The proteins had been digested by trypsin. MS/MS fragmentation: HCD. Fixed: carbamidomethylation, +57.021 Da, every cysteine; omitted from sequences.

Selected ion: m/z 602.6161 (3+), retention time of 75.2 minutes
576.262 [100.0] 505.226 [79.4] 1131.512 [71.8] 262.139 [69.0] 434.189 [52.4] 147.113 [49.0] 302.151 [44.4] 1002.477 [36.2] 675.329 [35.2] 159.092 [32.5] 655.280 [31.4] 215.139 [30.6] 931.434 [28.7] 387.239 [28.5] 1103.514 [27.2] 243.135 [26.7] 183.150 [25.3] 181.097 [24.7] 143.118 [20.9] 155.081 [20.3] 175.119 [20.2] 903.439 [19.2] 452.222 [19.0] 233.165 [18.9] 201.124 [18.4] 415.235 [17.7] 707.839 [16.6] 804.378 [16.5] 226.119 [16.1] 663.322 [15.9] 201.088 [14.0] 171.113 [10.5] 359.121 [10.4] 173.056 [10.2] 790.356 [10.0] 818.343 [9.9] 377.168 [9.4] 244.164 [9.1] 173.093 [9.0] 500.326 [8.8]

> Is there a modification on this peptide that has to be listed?
No modification to report.

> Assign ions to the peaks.
mz,ion
147.113,y1
262.139,y2
377.168,y3
434.189,y4
505.226,y5
576.262,y6
675.329,y7
804.378,y8
173.056,b2
655.280,b5
818.343,b6
931.434,b7
1002.477,b8
1131.512,b9
790.356,a6
903.439,a7
1103.514,a9
143.118,internal-VA-CO
171.113,internal-VA
173.093,internal-AE-CO
201.088,internal-AE
359.121,internal-AGDD

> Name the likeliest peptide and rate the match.
* GDYYRYLAEVAAGDDK (prob. 99%)

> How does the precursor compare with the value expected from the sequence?
With a calculated m/z of 602.6162, the error comes to -0.2 ppm.

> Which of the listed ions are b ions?
b2, b5, b6, b7, b8 and b9.

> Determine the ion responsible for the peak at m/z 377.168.
For m/z 377.168, the assignment is y3: the last 3 residues (DDK), charge 1+.